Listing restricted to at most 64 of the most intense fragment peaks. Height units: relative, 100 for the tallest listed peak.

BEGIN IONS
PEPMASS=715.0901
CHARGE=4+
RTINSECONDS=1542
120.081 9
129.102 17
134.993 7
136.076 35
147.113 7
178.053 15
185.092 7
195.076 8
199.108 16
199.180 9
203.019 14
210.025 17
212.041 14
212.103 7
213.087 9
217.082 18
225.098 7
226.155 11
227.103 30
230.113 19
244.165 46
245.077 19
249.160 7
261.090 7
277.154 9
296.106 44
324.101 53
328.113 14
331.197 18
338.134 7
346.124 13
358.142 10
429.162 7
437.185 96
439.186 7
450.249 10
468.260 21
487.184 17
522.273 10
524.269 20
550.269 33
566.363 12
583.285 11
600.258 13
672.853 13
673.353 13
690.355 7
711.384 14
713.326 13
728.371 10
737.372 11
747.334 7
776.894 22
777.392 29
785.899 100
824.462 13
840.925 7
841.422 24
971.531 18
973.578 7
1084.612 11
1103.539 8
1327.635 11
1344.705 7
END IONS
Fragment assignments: 147.11: y1 +K, 244.17: y2 +P, 331.20: y3 +S, 468.26: y4 +H, 583.29: y5 +D, 711.38: y6 +K, 824.46: y7 +L, 971.53: y8 +F, 1084.61: y9 +L, 1344.71: y11 +ME, 672.85: y11^2+, 737.37: y12^2+ +E, 785.90: y13^2+ +P, 524.27: y13^3+, 324.10: b2 +C[+57.0215]Y, 437.19: b3 +L, 550.27: b4 +I, 713.33: b5 +Y, 129.10: y1-H2O, 226.16: y2-H2O, 450.25: y4-H2O, 728.37: y12-H2O^2+, 776.89: y13-H2O^2+, 777.39: y13-NH3^2+, 840.93: y14-H2O^2+, 841.42: y14-NH3^2+, 296.11: a2, 522.27: a4, 185.09: internal SP, 199.11: internal PE-CO, 212.10: internal TQ-H2O, 217.08: internal TD, 225.10: internal HS, 227.10: internal PE, 230.11: internal TQ, 245.08: internal DE, 249.16: internal YL-CO, 261.09: internal EM, 277.15: internal YL, 328.11: internal TDE-H2O, 346.12: internal TDE, 358.14: internal PEM, 487.18: internal PEME, 747.33: internal PEMELF, 120.08: immonium F, 136.08: immonium Y, 673.35: y11^2+ 13C
Possible peptides:
* C[+57.0215]YLIYTDETQPEMELFLKDHSPK [confident, 99%]
Modifications: carbamidomethylation on C1
Chemical formula: C128H193N29O41S2
Calculated mass: 2856.3350 Da
Precursor error: -1.3 ppm
Matched intensity: 85%
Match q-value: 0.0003
Species: Mus musculus
Observed mass: 2856.331 Da

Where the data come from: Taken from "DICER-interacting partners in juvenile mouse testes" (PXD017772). Material from Mus musculus was analysed. Recorded for this sample: material: testis lysate; time: 17-18 days postpartum; treatment: anti-DICER immunoprecipitation; extract: immunoprecipitate, on-bead trypsin digest. The digest was prepared with trypsin. Run on Q Exactive HF-X, fragmented with HCD.